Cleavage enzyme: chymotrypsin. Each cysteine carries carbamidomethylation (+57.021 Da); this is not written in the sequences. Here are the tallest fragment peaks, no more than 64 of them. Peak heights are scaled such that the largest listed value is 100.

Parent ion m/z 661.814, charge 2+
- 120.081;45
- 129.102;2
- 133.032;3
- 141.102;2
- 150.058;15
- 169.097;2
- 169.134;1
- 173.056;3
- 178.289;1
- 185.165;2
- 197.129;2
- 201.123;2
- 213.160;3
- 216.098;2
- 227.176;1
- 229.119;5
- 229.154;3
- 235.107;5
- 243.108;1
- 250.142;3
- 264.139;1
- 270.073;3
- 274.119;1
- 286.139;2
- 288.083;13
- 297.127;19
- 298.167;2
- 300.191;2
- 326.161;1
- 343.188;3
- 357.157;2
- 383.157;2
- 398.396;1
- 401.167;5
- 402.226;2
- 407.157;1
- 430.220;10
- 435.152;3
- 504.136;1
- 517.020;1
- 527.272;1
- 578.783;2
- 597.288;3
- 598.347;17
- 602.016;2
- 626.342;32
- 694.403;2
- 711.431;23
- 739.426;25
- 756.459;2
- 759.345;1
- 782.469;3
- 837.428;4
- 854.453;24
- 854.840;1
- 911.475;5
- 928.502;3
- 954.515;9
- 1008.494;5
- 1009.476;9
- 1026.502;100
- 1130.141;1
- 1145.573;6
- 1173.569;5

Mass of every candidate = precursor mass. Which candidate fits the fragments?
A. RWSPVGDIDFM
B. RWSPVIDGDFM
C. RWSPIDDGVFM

Select B (RWSPVIDGDFM).

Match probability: 99%
Peak assignments: 150.058 = y1; 297.127 = y2; 343.188 = b2; 430.220 = b3; 527.272 = b4; 626.342 = b5; 739.426 = b6; 854.453 = b7; 911.475 = b8; 1026.502 = b9; 1173.569 = b10; 326.161 = b2-NH3; 837.428 = b7-NH3; 1008.494 = b9-H2O; 1009.476 = b9-NH3; 402.226 = a3; 598.347 = a5; 711.431 = a6; 1145.573 = a10; 169.134 = internal PV-CO; 173.056 = internal DG; 185.165 = internal VI-CO; 197.129 = internal PV; 201.123 = internal ID-CO; 213.160 = internal VI; 229.119 = internal ID; 274.119 = internal WS; 286.139 = internal IDG; 288.083 = internal DGD; 401.167 = internal IDGD; 435.152 = internal DGDF; 597.288 = internal PVIDGD; 120.081 = Imm-F